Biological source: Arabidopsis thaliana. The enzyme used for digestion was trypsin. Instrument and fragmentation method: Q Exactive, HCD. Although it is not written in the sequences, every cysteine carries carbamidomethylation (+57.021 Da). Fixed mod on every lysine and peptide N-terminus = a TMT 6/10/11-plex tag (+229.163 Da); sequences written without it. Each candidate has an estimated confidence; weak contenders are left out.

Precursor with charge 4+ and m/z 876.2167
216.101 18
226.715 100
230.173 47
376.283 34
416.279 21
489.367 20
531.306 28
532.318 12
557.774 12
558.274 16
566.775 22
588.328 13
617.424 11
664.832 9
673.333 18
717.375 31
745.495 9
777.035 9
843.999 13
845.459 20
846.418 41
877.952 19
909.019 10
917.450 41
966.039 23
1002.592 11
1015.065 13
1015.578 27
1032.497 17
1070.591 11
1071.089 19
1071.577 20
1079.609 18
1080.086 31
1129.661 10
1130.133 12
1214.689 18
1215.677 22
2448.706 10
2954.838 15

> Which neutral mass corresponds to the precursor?
From (m/z − 1.00728) × 4 we get 3500.838 Da.

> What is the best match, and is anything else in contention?
SVN(+0.98)GEEANTNVQVDENKPDQEQQLK, firm

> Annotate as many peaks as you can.
230.173  whole tag
376.283  y1
416.279  b2
489.367  y2
531.306  b3
532.318  b3+i
588.328  b4
617.424  y3
717.375  b5
745.495  y4
846.418  b6
917.450  b7
1002.592  y6
1015.065  y13(2+)
1015.578  y13(2+)+i
1070.591  y14-NH3(2+)
1071.089  y14-NH3(2+)+i
1071.577  y14-NH3(2+)+2i
1214.689  y8
1215.677  y8+i

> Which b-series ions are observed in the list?
b2, b3, b4, b5, b6 and b7.